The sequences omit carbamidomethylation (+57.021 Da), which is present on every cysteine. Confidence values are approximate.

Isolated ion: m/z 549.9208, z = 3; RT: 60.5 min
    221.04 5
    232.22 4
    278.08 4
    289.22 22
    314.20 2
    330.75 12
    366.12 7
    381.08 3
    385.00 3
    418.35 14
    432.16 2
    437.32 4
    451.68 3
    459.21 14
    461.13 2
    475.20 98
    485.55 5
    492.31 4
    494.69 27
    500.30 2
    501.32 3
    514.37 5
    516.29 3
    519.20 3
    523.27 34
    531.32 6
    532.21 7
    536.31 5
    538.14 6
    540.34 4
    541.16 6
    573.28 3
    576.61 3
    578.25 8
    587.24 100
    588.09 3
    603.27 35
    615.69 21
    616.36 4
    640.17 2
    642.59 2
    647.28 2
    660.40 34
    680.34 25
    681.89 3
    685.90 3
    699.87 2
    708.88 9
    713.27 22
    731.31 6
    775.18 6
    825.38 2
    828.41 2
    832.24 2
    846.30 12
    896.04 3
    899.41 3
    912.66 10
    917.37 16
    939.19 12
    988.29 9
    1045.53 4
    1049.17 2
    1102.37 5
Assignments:
- y2+, 232.22
- y3+, 289.22
- y4+, 418.35
- y5+, 475.20
- y7+, 603.27
- y8+, 660.40
- y8++, 330.75
- y9+, 731.31
- y11++, 437.32
- y18++, 685.90
- b2+, 221.04
- b3+, 278.08
- b5+, 432.16
- b6+, 519.20
- b8+, 647.28
- b10+, 775.18
- b11+, 846.30
- b12+, 917.37
- b12++, 459.21
- b13+, 988.29
- b13++, 494.69
- b14+, 1045.53
- b14++, 523.27
- b15+, 1102.37
- b16++, 587.24
- b17++, 615.69
- b18++, 680.34
- b19++, 708.88
- y9-H2O+, 713.27
- b12-H2O+, 899.41
Call: GYGPGSGAGAAAAGGAGEGGR
Confidence: almost certain
Could also be: nothing close
Mods: none
Precursor error: +0.5 ppm
Bond coverage: 15 of 20
From protein: Major ampullate spidroin 3C variant 1 (MaSp3C1, A0A8X6USJ2)
Measured neutral mass: 1646.741 Da

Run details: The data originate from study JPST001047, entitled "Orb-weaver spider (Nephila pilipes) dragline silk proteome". The sample is from Nephila pilipes. Experimental condition: material: dragline silk. The protease here was trypsin. These spectra were measured on LTQ Orbitrap. Fragment tolerance: 0.5 m/z.